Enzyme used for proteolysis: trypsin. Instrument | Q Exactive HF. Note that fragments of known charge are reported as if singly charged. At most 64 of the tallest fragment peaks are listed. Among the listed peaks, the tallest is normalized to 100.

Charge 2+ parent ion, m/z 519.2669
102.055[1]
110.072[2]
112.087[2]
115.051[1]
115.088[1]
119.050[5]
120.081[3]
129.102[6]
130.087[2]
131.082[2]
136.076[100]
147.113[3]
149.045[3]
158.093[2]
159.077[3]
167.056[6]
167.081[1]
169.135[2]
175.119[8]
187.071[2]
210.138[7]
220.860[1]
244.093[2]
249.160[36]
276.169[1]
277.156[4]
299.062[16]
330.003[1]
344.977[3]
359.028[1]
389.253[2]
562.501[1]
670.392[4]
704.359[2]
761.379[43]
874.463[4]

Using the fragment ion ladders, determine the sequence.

The precursor, m/z 519.2669 with charge state 2+, has neutral mass 1036.519 Da.

Reading the y ions from the C-terminus, with water plus a proton (19.018) as the start:
y1 175.119: +156.101 = R
y2 276.169: +101.050 = T
y3 389.253: +113.084 = L/I
y? 704.359: +315.106 = a gap that could be E + W
y? 761.379: +57.020 = G
y? 874.463: +113.084 = L/I
Difference between MH+ and the last y ion: 163.06 = Y

The steps fix YLG[gap 315.106]LTR, where a mass stands for residues that they leave open. L stands for leucine or isoleucine, which have the same mass.

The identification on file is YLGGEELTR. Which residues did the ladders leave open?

The gap of 315.106 is GEE, calculated 315.107.
Total: 1036.519 Da calculated, 1036.519 Da from the precursor.

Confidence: high, 99%
Peak labels: Imm-Y = 136.076; y7 = 761.379; a2 = 249.160; y1 = 175.119; b2 = 277.156; y8 = 874.463; int GE-CO = 159.077; y3 = 389.253; y6 = 704.359; int GE = 187.071; y1-NH3 = 158.093; Imm-R-NH3 = 112.087; int GGE = 244.093; int GG = 115.051; Imm-E = 102.055; y2 = 276.169